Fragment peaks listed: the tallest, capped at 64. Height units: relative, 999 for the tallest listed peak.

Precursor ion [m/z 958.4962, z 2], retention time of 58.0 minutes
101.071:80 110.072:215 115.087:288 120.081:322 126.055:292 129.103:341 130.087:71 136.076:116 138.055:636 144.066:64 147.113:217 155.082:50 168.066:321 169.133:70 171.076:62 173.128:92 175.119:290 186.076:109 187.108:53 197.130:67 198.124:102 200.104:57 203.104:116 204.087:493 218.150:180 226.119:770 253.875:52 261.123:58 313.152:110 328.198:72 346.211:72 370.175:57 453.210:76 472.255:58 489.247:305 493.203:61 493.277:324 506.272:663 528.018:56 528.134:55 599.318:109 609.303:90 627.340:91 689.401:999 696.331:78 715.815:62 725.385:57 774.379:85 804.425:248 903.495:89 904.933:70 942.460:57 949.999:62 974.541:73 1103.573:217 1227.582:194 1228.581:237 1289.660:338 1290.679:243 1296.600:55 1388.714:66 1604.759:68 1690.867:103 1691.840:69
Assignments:
y1 +K	147.113
y2 +A	218.150
y3 +Q	346.211
y4 +F	493.277
y6 +PV	689.401
y7 +D	804.425
y8 +V	903.495
y9 +A	974.541
y10 +E	1103.573
y12 +SV	1289.660
y17	1690.867
b2 +PQ	226.119
b3 +S	313.152
b4 +G	370.175
b10	942.460
b13 +AVD	1227.582
y1-H2O	129.103
y1-NH3	130.087
y3-H2O	328.198
b5-H2O	453.210
b7-H2O	609.303
b8-H2O	696.331
a2	198.124
PV-CO internal	169.133
VS internal	187.108
PV internal	197.130
QA internal	200.104
PVFQ internal	472.255
imm Q	101.071
imm F	120.081
b13 iso1	1228.581
Peptide candidates:
1. PQSGTGVSVEAVDPVFQAK (confidence 0.99)
Modifications: none; Formula: C84H134N22O29; Calculated mass: 1914.9687 Da; Mass error: +4.8 ppm; Intensity explained: 52%; Bonds covered: 13 of 18; Protein's organism: Homo sapiens; Stretches of unproven order: P1-Q2, T5-V7, S8-V9, P14-V15

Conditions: Origin (species): Homo sapiens. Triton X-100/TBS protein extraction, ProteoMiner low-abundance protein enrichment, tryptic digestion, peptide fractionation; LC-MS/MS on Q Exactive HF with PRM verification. Experimental condition: material: liver tissue; method: LC-MS/MS, Q Exactive HF. Fragmented by HCD.